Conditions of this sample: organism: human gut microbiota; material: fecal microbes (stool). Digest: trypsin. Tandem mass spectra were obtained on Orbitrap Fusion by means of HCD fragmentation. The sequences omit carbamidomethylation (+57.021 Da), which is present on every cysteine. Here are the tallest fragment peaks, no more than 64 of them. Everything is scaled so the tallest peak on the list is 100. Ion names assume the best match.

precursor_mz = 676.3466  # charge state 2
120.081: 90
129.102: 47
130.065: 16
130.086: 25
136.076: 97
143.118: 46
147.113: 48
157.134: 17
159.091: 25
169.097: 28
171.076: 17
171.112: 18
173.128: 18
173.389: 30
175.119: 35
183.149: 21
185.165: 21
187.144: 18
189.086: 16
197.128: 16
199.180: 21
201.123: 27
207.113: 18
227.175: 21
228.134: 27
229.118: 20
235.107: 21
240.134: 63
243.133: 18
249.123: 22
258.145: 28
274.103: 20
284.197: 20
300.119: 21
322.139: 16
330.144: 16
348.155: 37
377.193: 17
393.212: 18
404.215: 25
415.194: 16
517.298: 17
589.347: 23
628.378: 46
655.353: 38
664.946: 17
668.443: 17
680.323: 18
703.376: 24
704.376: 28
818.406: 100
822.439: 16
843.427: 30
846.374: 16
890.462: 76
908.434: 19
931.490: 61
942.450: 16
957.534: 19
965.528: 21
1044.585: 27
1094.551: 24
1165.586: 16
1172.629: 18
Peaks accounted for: {"y1 +K": 147.113, "y3 +NE[Methyl]": 404.215, "y4 +I": 517.298, "y5 +W": 703.376, "y6 +D": 818.406, "y7 +I": 931.490, "y8 +Y": 1094.551, "y9 +A": 1165.586, "b3 +VSA": 258.145, "y1-H2O": 129.102, "y1-NH3": 130.086, "b2-H2O": 169.097, "b3-H2O": 240.134, "SAY internal": 322.139, "IDW internal": 415.194, "imm. Y": 136.076, "imm. W": 159.091}
Top candidate: VSAYIDWINE[Methyl]K
Conf.: 0.90
Modified residues: methylation on E10 | Chemical formula: C63H94N14O19 | Share of listed intensity explained: 36% | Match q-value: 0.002